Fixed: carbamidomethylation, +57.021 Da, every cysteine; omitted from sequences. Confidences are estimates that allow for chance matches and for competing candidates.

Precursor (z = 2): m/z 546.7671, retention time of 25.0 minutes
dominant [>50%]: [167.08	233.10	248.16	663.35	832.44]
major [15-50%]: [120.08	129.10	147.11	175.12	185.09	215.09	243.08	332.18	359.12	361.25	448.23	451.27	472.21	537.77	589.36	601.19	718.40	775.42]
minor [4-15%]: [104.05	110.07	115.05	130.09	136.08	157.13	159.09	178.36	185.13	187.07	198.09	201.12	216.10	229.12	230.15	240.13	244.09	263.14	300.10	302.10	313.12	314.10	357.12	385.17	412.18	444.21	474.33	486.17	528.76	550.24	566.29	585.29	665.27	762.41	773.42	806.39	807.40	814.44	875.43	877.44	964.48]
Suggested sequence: EMGGEDLITK (prob. 99%)
Elemental formula: C45H77N11O18S
Matched intensity: 50%
Bond coverage: 8 of 9
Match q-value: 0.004
Measured neutral mass: 1091.520 Da
Residues the ladder does not order: E1-M2
Ions assigned:
  832.44 y8+
  248.16 y2+
  233.10 a2+
  537.77 precursor-H2O++
  589.36 y5+
  147.11 y1+
  243.08 b2-H2O+
  129.10 y1-H2O+
  361.25 y3+
  775.42 y7+
  601.19 b6-H2O+
  718.40 y6+
  359.12 internal-GGED
  300.10 b3-H2O+
  474.33 y4+
  244.09 internal-GGE
  130.09 y1-NH3+
  115.05 internal-GG
  104.05 imm(M)
  230.15 y2-H2O+
  357.12 b4-H2O+
  187.07 internal-GE
  814.44 y8-H2O+
  486.17 b5-H2O+
  201.12 internal-DL-CO
  302.10 internal-GED
  229.12 internal-DL

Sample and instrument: Taxon: Arabidopsis thaliana. Enzyme: trypsin. These are HCD spectra acquired on Orbitrap Fusion Lumos.